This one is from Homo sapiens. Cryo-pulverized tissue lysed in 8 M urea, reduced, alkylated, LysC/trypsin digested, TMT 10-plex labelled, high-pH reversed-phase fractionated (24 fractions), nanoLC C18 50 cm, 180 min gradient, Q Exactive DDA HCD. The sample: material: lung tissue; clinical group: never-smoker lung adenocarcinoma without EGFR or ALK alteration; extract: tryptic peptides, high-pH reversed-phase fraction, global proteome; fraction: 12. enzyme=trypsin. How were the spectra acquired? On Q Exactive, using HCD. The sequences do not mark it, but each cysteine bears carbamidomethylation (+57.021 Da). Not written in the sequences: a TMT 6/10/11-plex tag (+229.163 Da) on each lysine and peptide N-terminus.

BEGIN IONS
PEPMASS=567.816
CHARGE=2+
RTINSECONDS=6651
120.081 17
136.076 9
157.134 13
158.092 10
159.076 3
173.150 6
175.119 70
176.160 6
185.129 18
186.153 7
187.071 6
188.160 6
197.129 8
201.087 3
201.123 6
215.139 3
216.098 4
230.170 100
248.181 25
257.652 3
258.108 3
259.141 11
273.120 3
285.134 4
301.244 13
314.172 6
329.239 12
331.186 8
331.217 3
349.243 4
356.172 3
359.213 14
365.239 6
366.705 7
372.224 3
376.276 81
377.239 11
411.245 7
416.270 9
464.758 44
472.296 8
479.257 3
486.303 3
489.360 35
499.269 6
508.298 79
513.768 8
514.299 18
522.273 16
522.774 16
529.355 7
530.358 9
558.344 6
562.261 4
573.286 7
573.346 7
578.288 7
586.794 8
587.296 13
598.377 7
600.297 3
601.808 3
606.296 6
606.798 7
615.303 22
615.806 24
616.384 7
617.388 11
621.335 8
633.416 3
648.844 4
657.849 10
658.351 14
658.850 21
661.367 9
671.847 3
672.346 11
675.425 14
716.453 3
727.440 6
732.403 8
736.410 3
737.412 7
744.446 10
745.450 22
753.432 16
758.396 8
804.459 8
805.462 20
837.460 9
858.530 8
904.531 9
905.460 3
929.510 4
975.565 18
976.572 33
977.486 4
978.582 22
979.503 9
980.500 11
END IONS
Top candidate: FHFAIDR
Confidence in the match: 90%
Not ruled out: none found
Mods: only the fixed ones
Elemental formula: C51[13C]4H80N13[15N]O12
Calculated monoisotopic mass: 1133.6185 Da
Share of listed intensity explained: 22%
Taxon: Homo sapiens
Precursor neutral mass: 1133.617 Da
Assignments: y1 175.12, y5 621.34, y6 758.40, b1 377.24, b2 514.30, b3 661.37, b4 732.40, b4 2+ 366.71, y1-NH3 158.09, y2-NH3 273.12, a1 349.24, a2 486.30, imm F 120.08, whole tag 230.17
Probably mixed in: VSISQLTR [z=2] - b2 416.27, b3 529.36, b4 616.38, b5 744.45, y7 804.46